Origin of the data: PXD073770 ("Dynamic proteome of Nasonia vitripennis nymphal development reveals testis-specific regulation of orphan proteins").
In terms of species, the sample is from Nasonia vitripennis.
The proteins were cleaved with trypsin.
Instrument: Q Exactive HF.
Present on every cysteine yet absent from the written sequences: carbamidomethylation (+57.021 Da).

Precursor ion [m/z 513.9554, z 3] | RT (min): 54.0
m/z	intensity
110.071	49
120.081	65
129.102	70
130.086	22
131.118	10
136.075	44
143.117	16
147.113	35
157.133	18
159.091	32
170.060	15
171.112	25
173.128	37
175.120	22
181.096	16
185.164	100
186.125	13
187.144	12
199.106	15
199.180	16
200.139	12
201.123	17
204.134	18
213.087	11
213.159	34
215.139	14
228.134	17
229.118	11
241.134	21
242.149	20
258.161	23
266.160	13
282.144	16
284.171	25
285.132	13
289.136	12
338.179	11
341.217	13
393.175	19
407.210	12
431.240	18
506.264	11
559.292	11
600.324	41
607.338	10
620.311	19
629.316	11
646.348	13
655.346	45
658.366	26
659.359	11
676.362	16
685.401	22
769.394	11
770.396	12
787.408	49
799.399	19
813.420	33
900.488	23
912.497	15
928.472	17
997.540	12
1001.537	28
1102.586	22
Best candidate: VLQPTTLEVQFHK, probability 99%
Modified residues: none
Monoisotopic mass: 1538.8457 Da
Error: -0.8 ppm
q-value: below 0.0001
Residues whose order the peaks leave open: V1-L2
Fragment annotation: 110.071 imm. H; 120.081 imm. F; 129.102 y1-18; 130.086 y1-17; 147.113 y1; 171.112 PT-28 internal; 181.096 PT-18 internal; 185.164 a2; 187.144 TL-28 internal; 199.106 PT internal; 200.139 VQ-28 internal; 201.123 EV-28 internal; 213.159 b2; 215.139 TL internal; 228.134 VQ internal; 229.118 EV internal; 242.149 LQ internal; 266.160 y2-18; 284.171 y2; 285.132 FH internal; 341.217 b3; 431.240 y3; 559.292 y4; 600.324 y10^2+; 655.346 y11-18^2+; 658.366 y5; 769.394 y6-18; 787.408 y6; 900.488 y7; 1001.537 y8; 1102.586 y9